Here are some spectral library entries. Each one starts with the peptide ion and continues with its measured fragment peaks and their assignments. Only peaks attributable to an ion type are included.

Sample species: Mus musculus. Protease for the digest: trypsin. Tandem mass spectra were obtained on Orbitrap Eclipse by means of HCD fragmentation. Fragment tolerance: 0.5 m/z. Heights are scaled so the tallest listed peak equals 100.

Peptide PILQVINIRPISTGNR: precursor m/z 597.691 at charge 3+
<pre>
(183.18 24%) a2,
(211.10 12%) b2,
(324.27 5%) b3,
(621.01 14%) y11++,
(670.34 10%) y12++,
(734.67 34%) y13++,
(744.43 3%) y7,
(791.18 100%) y14++,
(847.47 15%) y15++
</pre>
How sure: 99%